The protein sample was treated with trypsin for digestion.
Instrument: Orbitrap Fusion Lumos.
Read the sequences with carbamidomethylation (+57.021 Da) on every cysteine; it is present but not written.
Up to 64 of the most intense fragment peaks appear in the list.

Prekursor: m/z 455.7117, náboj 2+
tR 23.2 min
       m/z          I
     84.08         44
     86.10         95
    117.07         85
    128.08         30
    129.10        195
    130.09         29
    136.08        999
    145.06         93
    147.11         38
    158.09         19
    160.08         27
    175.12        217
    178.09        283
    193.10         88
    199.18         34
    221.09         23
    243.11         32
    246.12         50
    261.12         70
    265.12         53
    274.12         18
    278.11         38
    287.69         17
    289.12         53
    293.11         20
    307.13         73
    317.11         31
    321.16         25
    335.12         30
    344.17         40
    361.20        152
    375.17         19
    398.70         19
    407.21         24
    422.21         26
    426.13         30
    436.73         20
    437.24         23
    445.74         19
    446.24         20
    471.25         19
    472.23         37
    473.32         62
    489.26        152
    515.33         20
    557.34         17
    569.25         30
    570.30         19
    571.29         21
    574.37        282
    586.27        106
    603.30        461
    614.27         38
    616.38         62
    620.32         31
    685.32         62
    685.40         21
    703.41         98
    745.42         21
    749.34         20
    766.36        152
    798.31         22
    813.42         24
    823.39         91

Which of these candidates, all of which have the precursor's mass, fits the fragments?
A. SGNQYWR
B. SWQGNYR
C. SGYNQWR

C, namely SGYNQWR. Match counts for b and y ions: 5 for A, 3 for B and 7 for C.

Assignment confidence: 99%
Labelled peaks:
117.07 a2
136.08 immonium Y
145.06 b2
158.09 y1-NH3
175.12 y1
193.10 GY-CO internal
221.09 GY internal
243.11 NQ internal
278.11 YN internal
344.17 y2-NH3
361.20 y2
375.17 y5-NH3++
471.25 y3-H2O
472.23 y3-NH3
489.26 y3
586.27 y4-NH3
603.30 y4
749.34 y5-NH3
766.36 y5
823.39 y6